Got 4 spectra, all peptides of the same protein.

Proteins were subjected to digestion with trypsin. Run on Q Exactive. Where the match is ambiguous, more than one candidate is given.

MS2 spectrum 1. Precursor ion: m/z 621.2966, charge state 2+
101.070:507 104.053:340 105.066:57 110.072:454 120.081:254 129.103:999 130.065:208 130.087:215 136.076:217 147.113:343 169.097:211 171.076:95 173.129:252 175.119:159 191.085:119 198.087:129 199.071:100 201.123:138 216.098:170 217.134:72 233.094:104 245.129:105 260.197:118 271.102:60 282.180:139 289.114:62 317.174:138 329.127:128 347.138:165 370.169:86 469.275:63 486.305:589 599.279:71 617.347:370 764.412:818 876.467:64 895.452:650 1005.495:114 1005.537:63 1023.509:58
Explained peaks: 175.119 y1 +R, 486.305 y4 +PTL, 617.347 y5 +M, 764.412 y6 +F, 895.452 y7 +M, 1023.509 y8 +Q, 347.138 b3 +MSQ, 469.275 y4-17, 1005.495 y8-18, 329.127 b3-18, 191.085 a2, 198.087 SQ-18 internal, 216.098 SQ internal, 101.070 imm(Q), 104.053 imm(M), 120.081 imm(F)
Match: MSQMFMPTLR
Conf.: 0.99
Next best: nothing close

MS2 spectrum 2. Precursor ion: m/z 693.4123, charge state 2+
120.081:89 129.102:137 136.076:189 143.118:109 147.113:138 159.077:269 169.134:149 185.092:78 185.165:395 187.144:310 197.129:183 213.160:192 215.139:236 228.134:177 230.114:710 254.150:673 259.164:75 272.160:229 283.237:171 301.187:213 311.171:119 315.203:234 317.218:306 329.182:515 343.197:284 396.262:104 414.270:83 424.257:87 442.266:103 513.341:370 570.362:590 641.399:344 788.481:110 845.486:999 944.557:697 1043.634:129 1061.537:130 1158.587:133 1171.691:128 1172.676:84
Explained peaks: 147.113 y1 +K, 317.218 y3 +GL, 513.341 y5 +PV, 570.362 y6 +G, 641.399 y7 +A, 845.486 y9 +GF, 944.557 y10 +V, 1043.634 y11 +V, 1171.691 y13 +GA, 215.139 b2 +IT, 272.160 b3 +G, 343.197 b4 +A, 442.266 b5 +V, 129.102 y1-18, 197.129 b2-18, 254.150 b3-18, 424.257 b5-18, 187.144 a2, 315.203 a4, 414.270 a5, 159.077 TG internal, 228.134 GAV internal, 230.114 TGA internal, 311.171 GPVG internal, 329.182 TGAV internal, 120.081 imm(F)
Match: ITGAVVGFAGPVGLK
Conf.: 0.99
Next best: nothing close

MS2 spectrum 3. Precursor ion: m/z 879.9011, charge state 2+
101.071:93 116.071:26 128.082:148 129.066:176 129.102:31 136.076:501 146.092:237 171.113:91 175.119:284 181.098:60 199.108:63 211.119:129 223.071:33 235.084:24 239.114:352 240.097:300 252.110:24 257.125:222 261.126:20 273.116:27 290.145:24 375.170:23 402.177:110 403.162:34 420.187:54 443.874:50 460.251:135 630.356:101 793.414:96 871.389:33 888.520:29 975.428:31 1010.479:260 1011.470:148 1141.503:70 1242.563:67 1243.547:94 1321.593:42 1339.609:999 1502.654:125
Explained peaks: 175.119 y1 +R, 290.145 y2 +D, 460.251 y4 +GI, 630.356 y6 +GI, 793.414 y7 +Y, 1010.479 y9 +GC[+57.0215], 1141.503 y10 +M, 1242.563 y11 +T, 1339.609 y12 +P, 1502.654 y13 +Y, 257.125 b2 +QQ, 420.187 b3 +Y, 273.116 y2-17, 1321.593 y12-18, 239.114 b2-18, 240.097 b2-17, 402.177 b3-18, 403.162 b3-17, 101.071 a1, 871.389 parent-17^2, 171.113 GI internal, 181.098 PT-18 internal, 199.108 PT internal, 136.076 imm(Y)
Match: QQYPTMGC[+57.0215]YGIGIDR
Conf.: 0.99
Next best: nothing close

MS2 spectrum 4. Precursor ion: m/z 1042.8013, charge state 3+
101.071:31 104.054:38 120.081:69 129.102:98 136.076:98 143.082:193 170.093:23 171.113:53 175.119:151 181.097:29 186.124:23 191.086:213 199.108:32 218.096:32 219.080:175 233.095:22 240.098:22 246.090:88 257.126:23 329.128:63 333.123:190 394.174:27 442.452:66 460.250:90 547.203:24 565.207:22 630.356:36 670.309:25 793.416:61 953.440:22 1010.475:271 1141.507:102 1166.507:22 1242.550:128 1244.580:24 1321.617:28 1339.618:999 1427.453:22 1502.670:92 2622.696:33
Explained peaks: 175.119 y1 +R, 460.250 y4 +GID, 630.356 y6 +GI, 793.416 y7 +Y, 953.440 y8 +C[+57.0215], 1010.475 y9 +G, 1141.507 y10 +M, 1242.550 y11 +T, 1339.618 y12 +P, 670.309 y12^2, 1502.670 y13 +Y, 219.080 b2 +SM, 333.123 b3 +N, 565.207 b5 +MT, 1321.617 y12-18, 547.203 b5-18, 191.086 a2, 171.113 GI internal, 181.097 PT-18 internal, 186.124 GK internal, 199.108 PT internal, 218.096 MN-28 internal, 233.095 MT internal, 246.090 MN internal, 257.126 QQ internal, 101.071 imm(Q), 104.054 imm(M), 120.081 imm(F), 136.076 imm(Y)
Match: SMNMTFLDENGKQQYPTMGC[+57.0215]YGIGIDR
Conf.: 0.99
Next best: nothing close

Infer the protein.
Proline--tRNA ligase (proS, A0A0B7H3D2, Treponema phagedenis).

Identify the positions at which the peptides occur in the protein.
MSQMFMPTLR (3-12), ITGAVVGFAGPVGLK (332-346), SMNMTFLDENGKQQYPTMGCYGIGIDR (427-453), QQYPTMGCYGIGIDR (439-453).

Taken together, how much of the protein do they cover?
Covered residues: 52/576 (9%).